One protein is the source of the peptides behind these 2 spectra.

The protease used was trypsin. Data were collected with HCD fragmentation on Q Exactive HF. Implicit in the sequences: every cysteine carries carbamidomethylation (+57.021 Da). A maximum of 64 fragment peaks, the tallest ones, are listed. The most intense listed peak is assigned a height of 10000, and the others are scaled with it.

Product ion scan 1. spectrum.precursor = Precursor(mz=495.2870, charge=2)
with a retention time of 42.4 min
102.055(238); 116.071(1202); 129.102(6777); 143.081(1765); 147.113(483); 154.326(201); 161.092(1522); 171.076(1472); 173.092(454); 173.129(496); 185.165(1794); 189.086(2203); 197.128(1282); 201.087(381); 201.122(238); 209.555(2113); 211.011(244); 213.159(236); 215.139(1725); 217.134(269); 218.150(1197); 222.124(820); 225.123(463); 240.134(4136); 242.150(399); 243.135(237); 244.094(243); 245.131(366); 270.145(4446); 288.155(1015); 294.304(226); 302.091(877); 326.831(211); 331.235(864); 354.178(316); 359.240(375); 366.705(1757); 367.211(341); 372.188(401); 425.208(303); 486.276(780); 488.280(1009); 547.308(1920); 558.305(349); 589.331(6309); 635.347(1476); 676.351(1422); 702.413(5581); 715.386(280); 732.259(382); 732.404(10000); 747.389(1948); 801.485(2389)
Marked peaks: {"147.113": "y1", "218.150": "y2", "331.235": "y3", "589.331": "y6", "702.413": "y7", "801.485": "y8", "189.086": "b2", "288.155": "b3", "129.102": "y1-H2O", "201.122": "y2-NH3", "171.076": "b2-H2O", "270.145": "b3-H2O", "161.092": "a2", "486.276": "precursor-H2O^2", "372.188": "internal IGNS"}
Ranked matches:
1. STVIGNSIAK - 99%
Probably co-isolated: EKPFEIAR/2 at m/z 495.27, with y3 359.240, y4 488.280, y5 635.347, y6 732.404

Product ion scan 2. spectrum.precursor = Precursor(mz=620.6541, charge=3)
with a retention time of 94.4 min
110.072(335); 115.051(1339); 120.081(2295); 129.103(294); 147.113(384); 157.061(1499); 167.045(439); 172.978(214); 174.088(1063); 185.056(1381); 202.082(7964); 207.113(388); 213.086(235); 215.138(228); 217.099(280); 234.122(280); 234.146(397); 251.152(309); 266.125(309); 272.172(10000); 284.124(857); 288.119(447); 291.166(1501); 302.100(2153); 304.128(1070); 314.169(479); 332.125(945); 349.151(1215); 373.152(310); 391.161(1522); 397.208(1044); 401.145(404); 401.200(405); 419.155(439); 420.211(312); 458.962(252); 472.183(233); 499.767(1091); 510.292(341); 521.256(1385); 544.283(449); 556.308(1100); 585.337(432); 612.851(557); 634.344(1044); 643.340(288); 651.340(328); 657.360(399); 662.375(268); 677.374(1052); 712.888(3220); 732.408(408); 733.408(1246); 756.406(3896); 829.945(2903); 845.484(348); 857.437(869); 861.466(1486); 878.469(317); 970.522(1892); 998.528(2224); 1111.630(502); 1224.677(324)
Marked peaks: {"147.113": "y1", "234.146": "y2", "291.166": "y3", "420.211": "y4", "521.256": "y5", "634.344": "y6", "733.408": "y7", "861.466": "y8", "998.528": "y9", "499.767": "y9^2", "556.308": "y10^2", "612.851": "y11^2", "677.374": "y12^2", "712.888": "y13^2", "756.406": "y14^2", "829.945": "y15^2", "202.082": "b2", "349.151": "b3", "129.103": "y1-H2O", "185.056": "b2-NH3", "332.125": "b3-NH3", "419.155": "b4-NH3", "174.088": "a2", "215.138": "internal IT", "251.152": "internal LH", "266.125": "internal HQ", "288.119": "internal SAE", "314.169": "internal AEI", "401.200": "internal SAEI", "110.072": "imm H", "120.081": "imm F"}
Ranked matches:
1. SNFSAEILHQVITEGSK - 99%
Probably co-isolated: IPDALFVVDPR/2 at m/z 621.35, with y2 272.172, b4 397.208, b5 510.292, y5 585.337, b6 657.360, y6 732.408, y7 845.484, b9 970.522

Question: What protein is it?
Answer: Arginine--tRNA ligase (argS, A0A3S6QN44, Liquorilactobacillus hordei).

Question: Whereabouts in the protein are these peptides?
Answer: SNFSAEILHQVITEGSK (87-103), STVIGNSIAK (135-144).

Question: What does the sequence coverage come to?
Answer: 27 out of 564 residues (5%).